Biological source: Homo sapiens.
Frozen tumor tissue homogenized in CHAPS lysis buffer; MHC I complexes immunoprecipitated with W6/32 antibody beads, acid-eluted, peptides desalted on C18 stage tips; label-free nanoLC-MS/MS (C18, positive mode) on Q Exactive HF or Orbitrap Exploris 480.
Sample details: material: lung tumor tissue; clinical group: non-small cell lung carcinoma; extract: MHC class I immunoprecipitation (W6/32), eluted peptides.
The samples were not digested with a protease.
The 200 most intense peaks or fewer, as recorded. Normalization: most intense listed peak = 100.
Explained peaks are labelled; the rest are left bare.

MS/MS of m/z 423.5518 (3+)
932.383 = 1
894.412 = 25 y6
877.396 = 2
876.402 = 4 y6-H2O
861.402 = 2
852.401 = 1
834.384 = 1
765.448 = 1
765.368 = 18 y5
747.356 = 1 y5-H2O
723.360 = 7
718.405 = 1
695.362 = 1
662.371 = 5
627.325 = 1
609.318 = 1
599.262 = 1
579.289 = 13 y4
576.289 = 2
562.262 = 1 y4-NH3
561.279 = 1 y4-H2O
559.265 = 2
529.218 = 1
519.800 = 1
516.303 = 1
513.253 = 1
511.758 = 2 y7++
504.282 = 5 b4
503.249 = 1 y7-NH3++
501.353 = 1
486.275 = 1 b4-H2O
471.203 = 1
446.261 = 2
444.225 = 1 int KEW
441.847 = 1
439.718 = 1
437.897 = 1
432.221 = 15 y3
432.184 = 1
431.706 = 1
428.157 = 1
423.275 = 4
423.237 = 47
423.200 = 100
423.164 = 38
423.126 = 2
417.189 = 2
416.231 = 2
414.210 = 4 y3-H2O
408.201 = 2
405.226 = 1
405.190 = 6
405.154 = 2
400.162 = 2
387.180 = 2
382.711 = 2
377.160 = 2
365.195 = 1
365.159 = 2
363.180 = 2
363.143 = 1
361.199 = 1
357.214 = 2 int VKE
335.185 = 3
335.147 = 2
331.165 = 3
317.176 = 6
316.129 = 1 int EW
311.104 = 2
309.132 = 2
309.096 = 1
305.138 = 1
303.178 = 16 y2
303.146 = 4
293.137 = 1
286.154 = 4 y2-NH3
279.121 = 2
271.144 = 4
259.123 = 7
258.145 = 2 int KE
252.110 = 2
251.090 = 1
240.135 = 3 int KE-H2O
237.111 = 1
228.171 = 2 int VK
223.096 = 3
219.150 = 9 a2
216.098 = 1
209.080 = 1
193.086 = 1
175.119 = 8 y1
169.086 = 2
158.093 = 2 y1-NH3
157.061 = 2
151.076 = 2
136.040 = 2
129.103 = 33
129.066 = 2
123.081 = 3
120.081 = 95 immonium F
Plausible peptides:
  FVKEWFEQR, probability 99%
PTMs: none
Formula: C61H85N15O15
Theoretical neutral mass: 1267.6350 Da
Share of listed intensity explained: 40%
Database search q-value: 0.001
Protein match: Zinc finger E-box-binding homeobox 2 (ZEB2, O60315)
Organism: Homo sapiens